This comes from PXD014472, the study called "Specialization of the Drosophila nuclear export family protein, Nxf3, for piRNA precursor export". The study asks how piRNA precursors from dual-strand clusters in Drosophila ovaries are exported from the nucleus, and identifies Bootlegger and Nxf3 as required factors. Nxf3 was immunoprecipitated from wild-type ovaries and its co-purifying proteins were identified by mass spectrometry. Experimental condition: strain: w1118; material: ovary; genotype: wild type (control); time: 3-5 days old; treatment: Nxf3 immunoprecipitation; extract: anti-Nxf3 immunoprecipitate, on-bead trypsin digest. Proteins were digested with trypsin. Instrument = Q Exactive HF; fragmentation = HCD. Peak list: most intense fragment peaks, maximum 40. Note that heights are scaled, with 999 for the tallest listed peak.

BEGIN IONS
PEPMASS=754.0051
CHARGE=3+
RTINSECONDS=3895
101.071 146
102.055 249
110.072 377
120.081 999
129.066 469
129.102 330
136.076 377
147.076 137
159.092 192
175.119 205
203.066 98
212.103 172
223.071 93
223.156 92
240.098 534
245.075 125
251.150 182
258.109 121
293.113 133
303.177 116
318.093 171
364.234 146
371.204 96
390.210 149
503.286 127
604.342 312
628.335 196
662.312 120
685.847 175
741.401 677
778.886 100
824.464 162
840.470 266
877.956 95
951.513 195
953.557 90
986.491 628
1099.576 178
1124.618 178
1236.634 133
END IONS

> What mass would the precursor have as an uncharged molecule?
Neutral mass = 3 × (m/z − 1.00728) = 2258.993 Da.

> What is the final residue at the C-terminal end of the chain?
Arginine, symbol R.

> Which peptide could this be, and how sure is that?
EQSDDEWDMGNLVHTLTNR (confidence 0.99)

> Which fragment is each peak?
175.119 [y1], 390.210 [y3], 604.342 [y5], 741.401 [y6], 371.204 [y6++], 840.470 [y7], 953.557 [y8], 1124.618 [y10], 628.335 [y11++], 685.847 [y12++], 778.886 [y13++], 258.109 [b2], 240.098 [b2-H2O], 102.055 [a1], 203.066 [internal SD], 245.075 [internal DE], 318.093 [internal SDD], 101.071 [immonium Q], 110.072 [immonium H], 159.092 [immonium W]

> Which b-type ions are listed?
b2.